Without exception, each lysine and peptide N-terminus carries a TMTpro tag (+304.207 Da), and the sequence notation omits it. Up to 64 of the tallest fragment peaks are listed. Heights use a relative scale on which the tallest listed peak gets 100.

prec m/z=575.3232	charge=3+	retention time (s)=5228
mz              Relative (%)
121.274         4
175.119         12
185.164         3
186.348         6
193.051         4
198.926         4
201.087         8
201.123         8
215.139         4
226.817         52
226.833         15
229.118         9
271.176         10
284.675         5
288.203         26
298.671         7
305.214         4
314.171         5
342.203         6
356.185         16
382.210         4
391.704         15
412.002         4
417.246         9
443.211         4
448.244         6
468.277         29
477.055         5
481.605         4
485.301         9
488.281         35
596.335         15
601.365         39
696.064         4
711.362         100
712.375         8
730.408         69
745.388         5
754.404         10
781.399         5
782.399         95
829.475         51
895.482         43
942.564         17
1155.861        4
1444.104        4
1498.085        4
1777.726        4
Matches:
- YQDALVELAELR (prob. 0.99)
Elemental formula: C71[13C]7H127N17[15N]2O24
Precursor mass error: +0.0 ppm
Intensity explained: 75%
Bond coverage: 11 of 11
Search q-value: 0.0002
Neutral mass: 1722.948 Da
Order not fixed by the main ion series: none
Fragment matches: 175.12 y1; 201.09 int(AE); 201.12 int(VE-28); 229.12 int(VE); 271.18 y2-17; 288.20 y2; 305.21 intact tag; 314.17 int(ELA); 342.20 int(LVE); 417.25 y3; 443.21 int(ELAE); 468.28 b1; 488.28 y4; 596.34 b2; 601.37 y5; 711.36 b3; 730.41 y6; 754.40 a4; 782.40 b4; 829.48 y7; 895.48 b5; 942.56 y8

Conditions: The proteins were cleaved with trypsin. Note that the instrument was Orbitrap Fusion Lumos.